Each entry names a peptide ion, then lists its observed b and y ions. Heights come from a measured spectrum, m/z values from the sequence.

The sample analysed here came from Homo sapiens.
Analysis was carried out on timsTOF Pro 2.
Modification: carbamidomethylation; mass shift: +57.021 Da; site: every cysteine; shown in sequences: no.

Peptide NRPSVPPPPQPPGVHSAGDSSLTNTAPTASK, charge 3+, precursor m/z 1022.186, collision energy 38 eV
423.235 999 b8^2+
503.282 465 y5
554.305 528 b5
574.320 314 y6
584.317 804 b11^2+
997.993 628 y21^2+
1070.574 923 b10
1281.638 383 b26^2+
1644.860 465 b16

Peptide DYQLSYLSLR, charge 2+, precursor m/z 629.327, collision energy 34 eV
375.235 642 y3
407.156 999 b3
488.319 536 y4
607.272 701 b5
651.382 748 y5
738.414 470 y6
851.499 522 y7
979.557 582 y8
1142.620 503 y9

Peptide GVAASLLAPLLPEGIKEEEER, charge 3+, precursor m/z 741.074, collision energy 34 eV
228.134 67 b3
304.162 142 y2
386.203 195 b5
433.204 140 y3
499.287 183 b6
608.296 132 y10^2+
612.372 250 b7
683.409 128 b8
691.289 130 y5
721.380 233 y12^2+
769.907 487 y13^2+
805.425 999 y14^2+
861.967 211 y15^2+
918.509 229 y16^2+
962.025 227 y17^2+
989.490 130 y8
1033.062 171 y19^2+
1215.585 272 y10
1538.806 124 y13

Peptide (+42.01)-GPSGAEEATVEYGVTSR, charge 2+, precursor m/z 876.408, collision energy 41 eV
910.463 999 y8
1011.511 932 y9
1082.548 460 y10
1211.590 702 y11
1340.633 654 y12

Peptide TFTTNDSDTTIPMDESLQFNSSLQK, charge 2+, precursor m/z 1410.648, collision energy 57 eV
475.287 576 y4
680.289 635 b6
767.321 517 b7
882.348 999 b8
951.489 835 y8
1084.443 646 b10
1623.768 470 y14

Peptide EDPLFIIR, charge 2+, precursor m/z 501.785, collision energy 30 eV
401.287 877 y3
548.355 410 y4
661.440 999 y5
715.366 503 b6
758.492 302 y6

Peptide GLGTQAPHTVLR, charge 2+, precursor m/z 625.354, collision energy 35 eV
387.271 999 y3
528.278 980 b6
625.378 874 y5
722.431 941 y6
793.468 480 y7
921.526 778 y8
1022.574 432 y9
1079.596 86 y10

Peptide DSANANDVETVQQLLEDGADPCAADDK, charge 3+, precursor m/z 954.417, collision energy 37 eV
377.167 608 y3
388.146 525 b4
448.204 675 y4
459.183 491 b5
519.241 824 y5
567.722 882 y11^2+
688.253 708 b7
776.324 849 y7
787.322 783 b8
891.351 675 y8
916.364 849 b9
922.920 600 y17^2+
962.388 308 y9
1017.412 783 b10
1019.410 433 y10
1116.480 766 b11
1134.437 325 y11
1202.034 999 y22^2+
1263.479 600 y12
1376.563 350 y13

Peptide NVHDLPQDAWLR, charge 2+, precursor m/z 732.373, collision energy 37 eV
351.178 270 b3
545.319 298 y4
579.289 737 b5
885.458 999 y7
990.464 337 b9
998.542 215 y8
1113.569 396 y9
1250.628 129 y10

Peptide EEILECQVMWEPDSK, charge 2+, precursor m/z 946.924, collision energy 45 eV
349.172 963 y3
372.177 890 b3
446.225 796 y4
485.261 739 b4
575.267 999 y5
614.303 630 b5
761.346 550 y6
774.334 543 b6
892.387 680 y7
991.455 478 y8
1001.461 565 b8
1119.514 442 y9
1132.501 543 b9
1279.545 348 y10

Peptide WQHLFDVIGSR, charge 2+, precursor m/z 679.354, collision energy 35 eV
432.257 491 y4
452.204 532 b3
531.325 662 y5
565.288 999 b4
646.352 384 y6
793.420 307 y7
906.504 709 y8
1043.563 467 y9

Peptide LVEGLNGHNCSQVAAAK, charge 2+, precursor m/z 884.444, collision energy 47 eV
289.187 355 y3
360.224 215 y4
399.224 540 b4
459.293 821 y5
512.308 955 b5
683.372 540 b7
820.431 999 b8
834.414 540 y8
948.457 377 y9
1256.580 437 y12